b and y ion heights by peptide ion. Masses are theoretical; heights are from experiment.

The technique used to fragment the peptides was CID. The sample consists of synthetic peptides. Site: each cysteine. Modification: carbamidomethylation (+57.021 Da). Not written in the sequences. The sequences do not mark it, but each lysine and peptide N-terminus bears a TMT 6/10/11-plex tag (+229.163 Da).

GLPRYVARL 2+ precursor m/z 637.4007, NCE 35
287.1917 3 b1
400.2757 14 b2
437.7665 2 y7^2
458.3085 3 y4
493.8029 3 b7^2
571.8535 100 b8^2
621.3719 9 y5
653.4296 3 b4
874.5258 5 y7
915.5613 2 b6
986.5984 9 b7
987.6098 9 y8

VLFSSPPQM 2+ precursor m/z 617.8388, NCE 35
329.2386 2 b1
375.1697 5 y3
442.3227 4 b2
472.2224 89 y4
559.2545 18 y5
589.3911 53 b3
646.2865 4 y6
676.4232 15 b4
763.4551 100 b5
793.3549 2 y7
860.5079 2 b6
906.4390 2 y8
957.5607 1 b7
1085.6193 3 b8

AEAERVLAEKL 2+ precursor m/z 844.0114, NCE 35
301.2073 13 b1
393.7190 1 b5^2
401.7654 8 y5^2
430.2499 26 b2
443.2532 3 b6^2
489.3598 70 y2
499.7953 4 b7^2
501.2870 19 b3
529.3502 57 y7^2
535.3138 4 b8^2
593.8715 4 y8^2
599.8351 17 b9^2
618.4024 24 y3
629.3900 86 y9^2
630.3297 48 b4
689.4395 43 y4
693.9113 4 y10^2
778.4641 100 b10^2
786.4307 48 b5
802.5236 47 y5
885.4991 9 b6
901.5920 38 y6
998.5832 23 b7
1057.6931 37 y7
1069.6204 21 b8
1186.7357 4 y8
1198.6630 72 b9
1257.7728 17 y9
1386.8154 7 y10

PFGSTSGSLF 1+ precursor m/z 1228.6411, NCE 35
474.2914 26 b2
510.2558 1 y5
531.3129 22 b3
611.3035 1 y6
618.3448 28 b4
698.3356 4 y7
719.3926 39 b5
755.3570 4 y8
806.4246 42 b6
863.4460 30 b7
902.4254 7 y9
950.4781 82 b8
1063.5621 100 b9